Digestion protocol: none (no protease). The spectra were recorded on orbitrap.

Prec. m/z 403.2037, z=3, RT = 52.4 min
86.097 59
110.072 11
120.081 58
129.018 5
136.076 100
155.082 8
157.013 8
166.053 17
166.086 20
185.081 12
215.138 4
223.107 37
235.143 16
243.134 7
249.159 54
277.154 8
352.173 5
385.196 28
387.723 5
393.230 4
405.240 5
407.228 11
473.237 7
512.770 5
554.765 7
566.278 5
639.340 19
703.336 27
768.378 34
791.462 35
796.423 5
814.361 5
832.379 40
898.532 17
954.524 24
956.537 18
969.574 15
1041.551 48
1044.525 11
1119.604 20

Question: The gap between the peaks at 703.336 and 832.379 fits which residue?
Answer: It works out to 129.043, which fits glutamate (E) (residue mass 129.043).

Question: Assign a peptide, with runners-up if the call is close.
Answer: VYIEHRLMM(ox) (good, 90%) / VYIEHRLM(ox)M (speculative, 10%)
The fragments leave the site open.

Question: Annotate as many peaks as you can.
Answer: 166.05 y1 | 566.28 y4 | 703.34 y5 | 352.17 y5++ | 832.38 y6 | 473.24 y7++ | 554.77 y8++ | 639.34 y5-CH4SO | 768.38 y6-CH4SO | 814.36 y6-H2O | 1044.53 y8-CH4SO | 512.77 b8-H2O++ | 235.14 a2 | 86.10 imm(L/I) | 110.07 imm(H) | 136.08 imm(Y)

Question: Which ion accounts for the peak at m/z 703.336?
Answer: m/z 703.336 is due to y5, that is, the last 5 residues (HRLMM), charge 1+.

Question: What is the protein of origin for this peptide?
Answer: DNA replication licensing factor MCM7 (MCM7, P33993), residues 101 to 109.

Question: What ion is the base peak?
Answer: m/z 136.076: imm(Y), the immonium ion of tyrosine.

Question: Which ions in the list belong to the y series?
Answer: y1, y4, y5, y6, y7 and y8.